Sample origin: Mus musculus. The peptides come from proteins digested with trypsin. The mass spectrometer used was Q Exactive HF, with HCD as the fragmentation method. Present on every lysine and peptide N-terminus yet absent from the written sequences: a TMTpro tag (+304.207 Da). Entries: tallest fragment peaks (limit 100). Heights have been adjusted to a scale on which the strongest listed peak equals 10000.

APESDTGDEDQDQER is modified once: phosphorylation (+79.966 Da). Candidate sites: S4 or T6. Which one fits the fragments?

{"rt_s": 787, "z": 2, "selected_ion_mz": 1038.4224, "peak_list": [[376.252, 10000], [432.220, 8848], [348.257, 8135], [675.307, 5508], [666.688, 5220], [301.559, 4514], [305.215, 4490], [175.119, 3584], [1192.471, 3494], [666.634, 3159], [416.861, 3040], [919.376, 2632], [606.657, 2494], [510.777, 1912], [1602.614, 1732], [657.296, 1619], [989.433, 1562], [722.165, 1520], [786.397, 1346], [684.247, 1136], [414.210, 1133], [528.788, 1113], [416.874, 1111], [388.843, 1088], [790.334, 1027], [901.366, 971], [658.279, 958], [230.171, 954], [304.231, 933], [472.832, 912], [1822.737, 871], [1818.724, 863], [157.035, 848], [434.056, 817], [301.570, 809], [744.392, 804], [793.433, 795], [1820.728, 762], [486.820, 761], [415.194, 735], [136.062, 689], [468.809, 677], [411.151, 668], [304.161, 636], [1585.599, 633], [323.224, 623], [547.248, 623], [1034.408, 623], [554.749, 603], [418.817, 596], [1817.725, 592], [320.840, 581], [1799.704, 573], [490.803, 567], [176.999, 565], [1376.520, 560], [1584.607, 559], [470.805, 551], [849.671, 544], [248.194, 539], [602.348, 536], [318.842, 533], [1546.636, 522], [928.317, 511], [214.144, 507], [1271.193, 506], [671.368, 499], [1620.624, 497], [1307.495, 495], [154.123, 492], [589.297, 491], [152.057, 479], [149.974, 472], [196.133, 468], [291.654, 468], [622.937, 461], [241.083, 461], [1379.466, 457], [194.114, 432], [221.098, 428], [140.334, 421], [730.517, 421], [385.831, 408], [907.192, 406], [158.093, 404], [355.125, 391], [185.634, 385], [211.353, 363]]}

The signal assigned to y10 at 1192.471 and y11 at 1307.495 is compatible with S4 and not with T6. The site of modification is S4; the peptide is APES[+79.9663]DTGDEDQDQER.

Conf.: 0.99
Labelled peaks: 158.093 [y1-NH3]; 175.119 [y1]; 304.161 [y2]; 305.215 [whole tag]; 348.257 [a1]; 376.252 [b1]; 414.210 [y3-H2O]; 415.194 [y3-NH3]; 432.220 [y3]; 547.248 [y4]; 602.348 [b3]; 657.296 [y5-H2O]; 658.279 [y5-NH3]; 671.368 [b4-H3PO4]; 675.307 [y5]; 786.397 [b5-H3PO4]; 790.334 [y6]; 901.366 [y7-H2O]; 919.376 [y7]; 989.433 [precursor-H3PO4^2]; 1034.408 [y8]; 1192.471 [y10]; 1307.495 [y11]; 1376.520 [y12-H3PO4]; 1546.636 [b12-H3PO4]; 1602.614 [y14-H3PO4]